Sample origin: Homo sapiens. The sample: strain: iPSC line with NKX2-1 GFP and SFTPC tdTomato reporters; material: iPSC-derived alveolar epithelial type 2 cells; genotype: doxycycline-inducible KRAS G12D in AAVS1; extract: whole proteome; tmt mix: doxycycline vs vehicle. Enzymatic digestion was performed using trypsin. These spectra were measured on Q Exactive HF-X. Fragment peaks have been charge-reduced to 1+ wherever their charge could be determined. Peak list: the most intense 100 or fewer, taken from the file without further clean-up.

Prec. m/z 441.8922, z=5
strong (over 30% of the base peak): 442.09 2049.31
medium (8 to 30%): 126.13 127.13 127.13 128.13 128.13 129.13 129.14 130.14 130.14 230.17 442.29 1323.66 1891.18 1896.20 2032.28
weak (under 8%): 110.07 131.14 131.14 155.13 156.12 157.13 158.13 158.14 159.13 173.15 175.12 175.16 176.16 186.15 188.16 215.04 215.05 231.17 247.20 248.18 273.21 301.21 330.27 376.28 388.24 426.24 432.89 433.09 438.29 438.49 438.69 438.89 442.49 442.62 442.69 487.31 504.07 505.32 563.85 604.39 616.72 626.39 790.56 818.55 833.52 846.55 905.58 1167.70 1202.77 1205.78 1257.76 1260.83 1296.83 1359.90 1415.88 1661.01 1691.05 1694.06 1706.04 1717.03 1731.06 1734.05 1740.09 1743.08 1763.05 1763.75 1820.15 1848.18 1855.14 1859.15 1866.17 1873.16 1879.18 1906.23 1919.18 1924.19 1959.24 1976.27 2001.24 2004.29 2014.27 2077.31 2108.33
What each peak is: reporter ion = 126.13, reporter ion = 127.13, reporter ion = 127.13, reporter ion = 128.13, reporter ion = 128.13, reporter ion = 129.13, reporter ion = 129.14, reporter ion = 130.14, reporter ion = 130.14, reporter ion = 131.14, reporter ion = 131.14, intact tag = 230.17, intact tag isotope = 231.17, a1+ = 273.21, b1+ = 301.21, y1+ = 376.28, b2+ = 388.24, prec-NH3^5 = 438.49, prec-NH3^5 isotope = 438.69, prec-NH3^5 2nd isotope = 438.89, y3+ = 790.56, a4+ = 818.55, b4+ = 846.55, y4+ = 905.58, y6+ = 1359.90, b7+ = 1415.88
Top hit: (+229.16)-ASTK(+229.16)PK(+229.16)DK(+229.16)GK(+229.16)
P(correct): 0.90
Competing matches: none
Modified residues: a TMT 6/10/11-plex tag on the N-terminus, a TMT 6/10/11-plex tag on K4, a TMT 6/10/11-plex tag on K6, a TMT 6/10/11-plex tag on K8 and a TMT 6/10/11-plex tag on K10 | Formula: C85[13C]20H182N19[15N]5O25 | Calculated monoisotopic mass: 2204.4231 Da | Intensity explained: 39% | Source protein: Guanine nucleotide-binding protein-like 3 (GNL3, Q9BVP2) | Location: 206-215 | Observed mass: 2204.425 Da | Order not fixed by the main ion series: T3-K4, P5-K6, K8-G9